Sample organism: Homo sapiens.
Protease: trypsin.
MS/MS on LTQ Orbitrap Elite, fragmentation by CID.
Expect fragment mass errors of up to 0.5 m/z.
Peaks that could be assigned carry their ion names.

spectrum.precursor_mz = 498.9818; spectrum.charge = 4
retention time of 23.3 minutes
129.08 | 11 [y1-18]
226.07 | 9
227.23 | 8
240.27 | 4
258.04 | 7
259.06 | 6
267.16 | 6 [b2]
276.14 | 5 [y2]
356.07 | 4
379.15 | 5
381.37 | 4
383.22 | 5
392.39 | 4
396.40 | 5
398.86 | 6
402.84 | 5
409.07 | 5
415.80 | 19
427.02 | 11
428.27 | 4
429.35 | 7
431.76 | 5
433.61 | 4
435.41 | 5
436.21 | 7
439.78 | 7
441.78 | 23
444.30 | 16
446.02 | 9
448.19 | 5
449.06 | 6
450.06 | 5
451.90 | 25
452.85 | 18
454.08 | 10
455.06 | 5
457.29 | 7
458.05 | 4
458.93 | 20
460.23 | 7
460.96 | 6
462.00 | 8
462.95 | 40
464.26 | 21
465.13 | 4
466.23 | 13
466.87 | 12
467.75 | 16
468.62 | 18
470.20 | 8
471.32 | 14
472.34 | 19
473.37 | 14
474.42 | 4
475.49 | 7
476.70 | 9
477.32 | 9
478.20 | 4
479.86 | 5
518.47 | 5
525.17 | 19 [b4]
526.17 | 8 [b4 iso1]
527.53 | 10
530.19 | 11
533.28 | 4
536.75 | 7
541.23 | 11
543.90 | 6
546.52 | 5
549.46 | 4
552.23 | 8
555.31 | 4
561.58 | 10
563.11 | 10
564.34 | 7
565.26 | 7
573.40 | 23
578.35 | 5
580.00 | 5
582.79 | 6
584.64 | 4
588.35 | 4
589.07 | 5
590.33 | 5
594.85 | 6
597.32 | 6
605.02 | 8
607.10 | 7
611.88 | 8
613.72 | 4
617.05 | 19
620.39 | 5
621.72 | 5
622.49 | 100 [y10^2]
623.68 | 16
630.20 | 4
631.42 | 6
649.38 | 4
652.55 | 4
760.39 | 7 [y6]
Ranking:
#1 HEEEPKPEEKPEEEEK (prob. 0.85)
#2 something else (prob. 0.15)
Formula: C84H129N21O35
Calculated monoisotopic mass: 1991.8960 Da
Precursor mass error: +1.1 ppm
Explained intensity: 16%
Bonds covered: 5 of 15
From protein: Transcription elongation factor A protein-like 9 (TCEAL9, Q9UHQ7)
Neutral mass: 1991.898 Da
Order not fixed by the main ion series: H1-E2, P5-K6, P7-K10, P11-E14, E15-K16